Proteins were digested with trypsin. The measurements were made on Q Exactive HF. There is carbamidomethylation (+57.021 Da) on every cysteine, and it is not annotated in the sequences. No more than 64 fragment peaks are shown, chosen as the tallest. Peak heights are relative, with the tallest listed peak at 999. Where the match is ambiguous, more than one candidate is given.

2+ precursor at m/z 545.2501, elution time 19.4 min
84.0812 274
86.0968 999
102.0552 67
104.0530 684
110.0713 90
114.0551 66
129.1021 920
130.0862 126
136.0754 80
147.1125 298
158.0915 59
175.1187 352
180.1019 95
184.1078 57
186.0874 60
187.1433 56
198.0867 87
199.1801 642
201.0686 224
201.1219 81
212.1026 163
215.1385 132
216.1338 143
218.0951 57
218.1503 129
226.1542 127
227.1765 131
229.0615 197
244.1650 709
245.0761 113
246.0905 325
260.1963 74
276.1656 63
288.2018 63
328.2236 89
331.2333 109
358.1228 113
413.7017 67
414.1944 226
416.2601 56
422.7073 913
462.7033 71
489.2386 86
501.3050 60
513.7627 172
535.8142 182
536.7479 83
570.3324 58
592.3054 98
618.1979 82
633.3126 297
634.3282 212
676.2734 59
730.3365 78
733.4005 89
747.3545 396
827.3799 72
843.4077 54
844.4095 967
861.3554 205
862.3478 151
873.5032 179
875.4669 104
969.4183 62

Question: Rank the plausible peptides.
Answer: MNPNGCQIR [high, 99%]

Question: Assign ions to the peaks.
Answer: 86.0968 (immonium L/I) | 844.4095 (y7+) | 422.7073 (y7++) | 104.0530 (immonium M) | 747.3545 (y6+) | 175.1187 (y1+) | 246.0905 (b2+) | 633.3126 (y5+) | 414.1944 (y7-NH3++) | 229.0615 (b2-NH3+) | 212.1026 (internal NP) | 827.3799 (y7-NH3+) | 288.2018 (y2+) | 158.0915 (y1-NH3+) | 218.0951 (a2+) | 184.1078 (internal NP-CO) | 416.2601 (y3+)

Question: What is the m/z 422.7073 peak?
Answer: m/z 422.7073 is due to y7++, that is, the last 7 residues (PNGCQIR), charge 2+.

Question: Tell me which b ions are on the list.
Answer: b2.

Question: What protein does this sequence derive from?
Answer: Chitin-binding type-2 domain-containing protein (100122740, A0A7M7HDI1), residues 223 to 231.

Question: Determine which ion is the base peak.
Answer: The ion immonium L/I accounts for m/z 86.0968: the immonium ion of leucine or isoleucine.